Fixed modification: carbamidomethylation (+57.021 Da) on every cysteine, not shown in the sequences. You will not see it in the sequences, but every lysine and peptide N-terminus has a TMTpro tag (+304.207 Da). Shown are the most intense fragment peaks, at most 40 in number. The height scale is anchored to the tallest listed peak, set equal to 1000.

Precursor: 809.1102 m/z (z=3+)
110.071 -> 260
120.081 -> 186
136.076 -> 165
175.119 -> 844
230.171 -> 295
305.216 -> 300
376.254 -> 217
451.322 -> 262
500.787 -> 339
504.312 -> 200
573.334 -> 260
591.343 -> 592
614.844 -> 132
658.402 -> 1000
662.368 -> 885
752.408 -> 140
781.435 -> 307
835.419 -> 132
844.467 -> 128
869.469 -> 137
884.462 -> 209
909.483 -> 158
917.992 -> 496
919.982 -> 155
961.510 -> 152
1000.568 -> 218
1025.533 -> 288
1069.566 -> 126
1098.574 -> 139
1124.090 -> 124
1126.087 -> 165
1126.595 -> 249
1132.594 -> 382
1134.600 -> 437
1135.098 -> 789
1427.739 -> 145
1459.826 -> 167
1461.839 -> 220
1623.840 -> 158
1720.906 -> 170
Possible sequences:
1. AGASPPPVSELDRADAWLLR: very high
Calculated mass: 2424.3086 Da
Precursor mass error: +0.1 ppm
Matched intensity: 56%
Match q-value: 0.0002
Protein: Transmembrane protein 160 (TMEM160, Q9NX00)
Residues: 45-64
Species: Homo sapiens
Neutral mass: 2424.309 Da
Residues the ladder does not order: G2-A3, P6-E10, L11-D12, A14-D15, W17-L18
Peak assignments:
175.119,y1+
658.402,y5+
844.467,y7+
1000.568,y8+
500.787,y8++
614.844,y10++
869.469,y15++
917.992,y16++
961.510,y17++
1025.533,y19++
376.254,b1+
504.312,b3+
591.343,b4+
884.462,b15++
919.982,b16++
1069.566,b18++
1098.574,y9-NH3+
1427.739,y12-NH3+
1623.840,y14-NH3+
1720.906,y15-NH3+
909.483,y16-NH3++
573.334,b4-H2O+
305.216,intact tag

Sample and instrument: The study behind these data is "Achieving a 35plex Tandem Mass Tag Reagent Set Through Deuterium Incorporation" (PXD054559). The sample is from Homo sapiens. The study extends TMTpro isobaric tagging to a 35-plex set by adding deuterium-containing reporter variants, normalising non-deuterated and deuterated channels as separate sub-plexes joined by a bridge channel. The approach was applied to compare protein expression between human cell lines and to a cysteine chemoproteomics experiment for compounds binding Pin1 cysteine-113. The sample: material: cells. enzyme=trypsin. Ion dissociation was performed by HCD.